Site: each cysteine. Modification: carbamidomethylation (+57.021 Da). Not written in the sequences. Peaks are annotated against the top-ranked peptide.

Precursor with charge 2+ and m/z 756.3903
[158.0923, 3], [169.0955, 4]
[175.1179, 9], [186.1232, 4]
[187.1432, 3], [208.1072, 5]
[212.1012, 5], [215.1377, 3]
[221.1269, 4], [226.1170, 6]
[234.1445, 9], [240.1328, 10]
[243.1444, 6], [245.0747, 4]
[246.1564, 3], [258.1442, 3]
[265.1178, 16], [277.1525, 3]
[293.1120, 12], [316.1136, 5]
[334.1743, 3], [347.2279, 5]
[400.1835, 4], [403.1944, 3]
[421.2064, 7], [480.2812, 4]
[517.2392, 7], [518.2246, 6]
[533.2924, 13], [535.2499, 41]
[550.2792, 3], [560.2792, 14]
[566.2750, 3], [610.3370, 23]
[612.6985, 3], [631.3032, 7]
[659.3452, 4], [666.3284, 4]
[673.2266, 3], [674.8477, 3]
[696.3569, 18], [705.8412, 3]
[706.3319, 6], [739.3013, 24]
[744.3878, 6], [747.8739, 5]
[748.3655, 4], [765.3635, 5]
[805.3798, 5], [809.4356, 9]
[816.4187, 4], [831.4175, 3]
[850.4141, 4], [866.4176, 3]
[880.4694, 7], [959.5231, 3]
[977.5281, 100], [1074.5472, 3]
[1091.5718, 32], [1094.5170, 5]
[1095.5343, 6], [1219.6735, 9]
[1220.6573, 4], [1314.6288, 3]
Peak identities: {"y(2)+ +SK": 234.1445, "y(3)+ +L": 347.2279, "y(5)+ +GE": 533.2924, "y(6)+ +Y": 696.3569, "y(7)+ +L": 809.4356, "y(8)+ +A": 880.4694, "y(9)+ +P": 977.5281, "y(10)+ +N": 1091.5718, "y(11)+ +K": 1219.6735, "y(11)++": 610.3370, "b(2)+ +YE": 293.1120, "b(3)+ +K": 421.2064, "b(4)+ +N": 535.2499, "b(7)+ +PAL": 816.4187, "y(9)-H2O+": 959.5231, "y(10)-NH3+": 1074.5472, "b(3)-H2O+": 403.1944, "b(4)-H2O+": 517.2392, "b(4)-NH3+": 518.2246, "b(11)-NH3++": 631.3032, "a(2)+": 265.1178, "precursor-NH3++": 747.8739, "int. PA": 169.0955, "int. NP": 212.1012, "int. EK-H2O": 240.1328, "int. KN": 243.1444, "int. EK": 258.1442, "int. LY": 277.1525, "int. LYG": 334.1743}
Possible sequences:
1) YEKNPALYGELSK (0.99)
PTMs: none
Molecular formula: C69H106N16O22
Monoisotopic mass: 1510.7668 Da
Bond coverage: 9 of 12
Measured neutral mass: 1510.766 Da
Residues whose order the peaks leave open: Y1-E2, G9-E10, S12-K13

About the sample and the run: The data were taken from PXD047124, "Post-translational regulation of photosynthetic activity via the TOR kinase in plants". The sample was taken from Nicotiana benthamiana. Conditions of this sample: material: leaf; treatment: biotin labelling; time: 30 min; extract: streptavidin enrichment of biotinylated proteins. Proteins were digested with trypsin. The mass spectrometer used was Q Exactive, with HCD as the fragmentation method.